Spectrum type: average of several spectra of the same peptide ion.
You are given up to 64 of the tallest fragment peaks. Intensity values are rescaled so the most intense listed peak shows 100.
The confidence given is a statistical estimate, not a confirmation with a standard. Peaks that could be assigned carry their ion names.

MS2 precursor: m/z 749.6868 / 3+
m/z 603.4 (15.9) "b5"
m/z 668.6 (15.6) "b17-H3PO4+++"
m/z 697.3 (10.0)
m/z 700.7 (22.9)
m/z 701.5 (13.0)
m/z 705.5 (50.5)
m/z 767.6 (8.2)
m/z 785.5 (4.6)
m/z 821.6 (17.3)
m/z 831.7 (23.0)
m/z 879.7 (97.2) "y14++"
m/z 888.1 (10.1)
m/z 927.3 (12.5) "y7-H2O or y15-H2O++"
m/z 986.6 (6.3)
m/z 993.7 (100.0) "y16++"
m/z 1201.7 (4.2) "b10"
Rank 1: FNDILLNENKTLS(ph)LTHS(ph)K
How sure: 15%
Other candidates: FNDILLNENKT(ph)LS(ph)LTHSK - 10%; FNDILLNENKT(ph)LSLTHS(ph)K - 10%; FNDILLNENKTLS(ph)LT(ph)HSK - 10%
Same sequence; the site is what is uncertain.

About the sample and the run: The sample derives from Plasmodium falciparum. Fragmented by CID. Fragment masses are of low resolution, good to about 0.5 m/z.